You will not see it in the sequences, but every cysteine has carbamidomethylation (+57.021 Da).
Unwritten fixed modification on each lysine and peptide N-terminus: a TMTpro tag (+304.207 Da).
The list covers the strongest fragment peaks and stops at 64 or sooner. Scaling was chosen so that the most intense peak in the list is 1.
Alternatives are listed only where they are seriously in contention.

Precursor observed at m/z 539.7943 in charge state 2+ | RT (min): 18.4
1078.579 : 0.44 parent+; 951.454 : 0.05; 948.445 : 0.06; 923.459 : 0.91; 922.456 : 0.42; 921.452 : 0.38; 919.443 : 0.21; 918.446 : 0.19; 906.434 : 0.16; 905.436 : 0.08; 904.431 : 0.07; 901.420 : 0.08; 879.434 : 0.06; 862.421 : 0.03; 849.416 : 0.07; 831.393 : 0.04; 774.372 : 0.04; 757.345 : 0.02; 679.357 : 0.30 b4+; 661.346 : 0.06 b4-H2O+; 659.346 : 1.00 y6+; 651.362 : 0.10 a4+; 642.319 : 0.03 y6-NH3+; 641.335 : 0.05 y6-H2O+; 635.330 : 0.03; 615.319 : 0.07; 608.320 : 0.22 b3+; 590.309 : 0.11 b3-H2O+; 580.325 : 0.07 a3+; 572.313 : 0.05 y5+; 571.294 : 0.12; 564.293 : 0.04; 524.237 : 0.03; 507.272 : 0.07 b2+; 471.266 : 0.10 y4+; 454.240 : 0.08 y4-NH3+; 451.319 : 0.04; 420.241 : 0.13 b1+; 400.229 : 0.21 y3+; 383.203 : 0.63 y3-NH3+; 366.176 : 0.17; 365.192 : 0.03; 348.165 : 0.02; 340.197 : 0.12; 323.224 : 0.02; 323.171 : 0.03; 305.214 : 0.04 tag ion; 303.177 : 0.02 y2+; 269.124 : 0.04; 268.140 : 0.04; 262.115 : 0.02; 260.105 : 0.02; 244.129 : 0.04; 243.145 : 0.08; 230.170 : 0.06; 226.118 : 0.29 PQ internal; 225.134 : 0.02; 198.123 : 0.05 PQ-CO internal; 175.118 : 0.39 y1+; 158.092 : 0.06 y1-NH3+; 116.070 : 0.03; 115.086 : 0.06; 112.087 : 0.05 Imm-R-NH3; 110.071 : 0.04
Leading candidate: DSTAPQR
Certainty: confident
Precursor error: +0.1 ppm; From protein: Isoform 3 of Serine/threonine-protein kinase MARK2 (Mark2, Q05512-3); Residues whose order the peaks leave open: none

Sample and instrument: The analysed material came from Mus musculus. Sample details: material: chondrocytes; extract: total protein (unenriched); fraction: 11. The sample was digested using trypsin. The instrument was Orbitrap Fusion Lumos.